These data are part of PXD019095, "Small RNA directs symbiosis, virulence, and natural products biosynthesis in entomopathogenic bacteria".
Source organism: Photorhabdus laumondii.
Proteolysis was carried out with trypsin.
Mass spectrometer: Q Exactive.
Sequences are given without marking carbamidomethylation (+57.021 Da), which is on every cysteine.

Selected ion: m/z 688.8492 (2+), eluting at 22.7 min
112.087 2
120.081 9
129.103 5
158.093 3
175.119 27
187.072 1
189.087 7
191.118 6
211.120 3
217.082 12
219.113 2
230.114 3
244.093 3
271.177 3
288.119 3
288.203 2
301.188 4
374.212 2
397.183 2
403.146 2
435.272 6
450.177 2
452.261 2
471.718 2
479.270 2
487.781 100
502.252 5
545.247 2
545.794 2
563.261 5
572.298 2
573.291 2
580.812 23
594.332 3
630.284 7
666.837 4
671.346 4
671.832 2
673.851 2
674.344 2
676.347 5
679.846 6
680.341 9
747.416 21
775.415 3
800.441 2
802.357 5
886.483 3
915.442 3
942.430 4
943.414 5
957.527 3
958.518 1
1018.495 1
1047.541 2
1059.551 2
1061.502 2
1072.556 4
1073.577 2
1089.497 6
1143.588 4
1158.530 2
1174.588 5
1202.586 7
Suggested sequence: SEADARPTNFIR 99%
PTMs: none; Precursor mass error: -0.4 ppm; Bond coverage: 8 of 11; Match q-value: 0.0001; Protein: Glutamine--tRNA ligase (glnS, Q7N743); Position in protein: 2-13; Protein's organism: Photorhabdus laumondii; Precursor neutral mass: 1375.684 Da
What each peak is: [(112.087, "Imm-R-NH3"), (120.081, "Imm-F"), (158.093, "y1-NH3"), (175.119, "y1"), (187.072, "int. AD"), (189.087, "a2"), (217.082, "b2"), (271.177, "y2-NH3"), (288.119, "b3"), (288.203, "y2"), (374.212, "y6²⁺"), (403.146, "b4"), (435.272, "y3"), (452.261, "y7²⁺"), (471.718, "b9²⁺"), (479.270, "y8-NH3²⁺"), (487.781, "y8²⁺"), (545.247, "b10²⁺"), (572.298, "y10-NH3²⁺"), (580.812, "y10²⁺"), (630.284, "b6"), (679.846, "parent-H2O²⁺"), (680.341, "parent-NH3²⁺"), (747.416, "y6"), (886.483, "y7-NH3"), (942.430, "b9"), (957.527, "y8-NH3"), (958.518, "y8-NH3 isotope"), (1061.502, "a10"), (1072.556, "y9-NH3"), (1073.577, "y9-NH3 isotope"), (1089.497, "b10"), (1143.588, "y10-NH3"), (1174.588, "a11"), (1202.586, "b11")]